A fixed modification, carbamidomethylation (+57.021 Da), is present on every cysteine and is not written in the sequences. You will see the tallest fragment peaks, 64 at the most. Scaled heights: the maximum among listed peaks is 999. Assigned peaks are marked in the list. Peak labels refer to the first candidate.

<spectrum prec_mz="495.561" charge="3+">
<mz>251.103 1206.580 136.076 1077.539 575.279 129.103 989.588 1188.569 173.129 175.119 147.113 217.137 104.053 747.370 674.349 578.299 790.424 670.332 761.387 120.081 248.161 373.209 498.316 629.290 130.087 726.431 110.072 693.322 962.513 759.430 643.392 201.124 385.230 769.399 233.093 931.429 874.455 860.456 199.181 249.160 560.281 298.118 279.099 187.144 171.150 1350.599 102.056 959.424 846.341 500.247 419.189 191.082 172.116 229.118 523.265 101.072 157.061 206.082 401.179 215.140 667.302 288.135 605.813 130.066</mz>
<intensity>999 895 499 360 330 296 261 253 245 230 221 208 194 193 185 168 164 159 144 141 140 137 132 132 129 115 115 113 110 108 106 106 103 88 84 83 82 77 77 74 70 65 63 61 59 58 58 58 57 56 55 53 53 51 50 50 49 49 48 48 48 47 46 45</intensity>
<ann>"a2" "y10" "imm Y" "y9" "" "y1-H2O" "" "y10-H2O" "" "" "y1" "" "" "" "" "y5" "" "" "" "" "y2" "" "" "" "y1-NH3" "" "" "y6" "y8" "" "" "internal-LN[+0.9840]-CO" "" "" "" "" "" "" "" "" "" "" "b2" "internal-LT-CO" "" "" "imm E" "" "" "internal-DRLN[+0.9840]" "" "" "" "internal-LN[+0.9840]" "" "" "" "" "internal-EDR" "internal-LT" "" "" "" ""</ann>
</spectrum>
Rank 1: DYEDRLN[+0.9840]GCLTK, probability 99%
Modified residues: deamidation on N7 | Elemental formula: C61H97N17O24S | Monoisotopic mass: 1483.6613 Da | Intensity explained: 49% | Bonds covered: 7 of 11 | Protein match: 60S acidic ribosomal protein P0 (Tb11.46.0001, Q386V3) | Position in protein: 10-21 | Taxon: Trypanosoma brucei | Residues the ladder does not order: D1-Y2, R5-L6, G8-L10

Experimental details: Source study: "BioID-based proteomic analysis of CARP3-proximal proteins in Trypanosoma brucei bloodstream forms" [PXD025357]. The sample was taken from Trypanosoma brucei. The peptides result from digestion with trypsin. The instrument used was Q Exactive. Peaks come from MaxQuant's processed lists, in which most multiply charged fragments are given as 1+.